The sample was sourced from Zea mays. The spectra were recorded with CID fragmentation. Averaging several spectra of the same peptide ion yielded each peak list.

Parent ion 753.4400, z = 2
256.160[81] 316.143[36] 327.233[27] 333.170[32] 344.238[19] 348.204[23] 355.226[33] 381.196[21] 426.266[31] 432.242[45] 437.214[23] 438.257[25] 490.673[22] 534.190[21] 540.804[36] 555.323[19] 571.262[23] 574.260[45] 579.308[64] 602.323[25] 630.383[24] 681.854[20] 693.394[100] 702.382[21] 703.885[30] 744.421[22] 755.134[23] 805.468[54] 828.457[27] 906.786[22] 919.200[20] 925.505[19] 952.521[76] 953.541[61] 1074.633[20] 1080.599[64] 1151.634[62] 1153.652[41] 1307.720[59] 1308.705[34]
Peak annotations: 333.170 [y3]; 432.242 [y4]; 579.308 [y5]; 805.468 [y7]; 952.521 [y8]; 1080.599 [y9]; 540.804 [y9++]; 1151.634 [y10]; 1307.720 [y12]; 703.885 [y13++]; 256.160 [b3]; 355.226 [b4]; 426.266 [b5]; 1074.633 [b10]; 316.143 [y3-NH3]; 327.233 [a4]; 744.421 [parent-H2O++]; 1308.705 [y12 isotope]
Peptide: VVGVAQFLLFVEGK (very high, 99%)
Formula: C73H116N16O18 | Calculated mass: 1504.8654 Da | Stretches of unproven order: E12-K14